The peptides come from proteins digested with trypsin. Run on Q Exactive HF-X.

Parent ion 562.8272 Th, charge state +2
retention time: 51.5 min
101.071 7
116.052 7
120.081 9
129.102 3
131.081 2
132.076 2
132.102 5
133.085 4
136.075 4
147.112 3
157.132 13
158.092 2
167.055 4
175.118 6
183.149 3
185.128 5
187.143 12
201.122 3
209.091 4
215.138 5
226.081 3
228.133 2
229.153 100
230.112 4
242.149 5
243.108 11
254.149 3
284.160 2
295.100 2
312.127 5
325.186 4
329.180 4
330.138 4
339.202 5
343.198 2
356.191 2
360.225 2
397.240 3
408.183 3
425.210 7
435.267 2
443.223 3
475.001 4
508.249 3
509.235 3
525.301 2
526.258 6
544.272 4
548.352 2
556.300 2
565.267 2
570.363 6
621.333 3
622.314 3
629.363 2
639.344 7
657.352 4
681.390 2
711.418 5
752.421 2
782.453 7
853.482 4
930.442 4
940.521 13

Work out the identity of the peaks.
y1 at 175.12, y3 at 435.27, y4 at 548.35, y5 at 711.42, y6 at 782.45, y7 at 853.48, y8 at 940.52, b2 at 185.13, b4 at 343.20, y1-NH3 at 158.09, b3-H2O at 254.15, b4-H2O at 325.19, a2 at 157.13, int SAA at 230.11, immonium F at 120.08, immonium Y at 136.08

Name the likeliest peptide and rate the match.
  ALSAAYLFLR: firm, 99%

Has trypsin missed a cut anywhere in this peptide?
Missed cleavages: none.

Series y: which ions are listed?
y1, y3, y4, y5, y6, y7 and y8.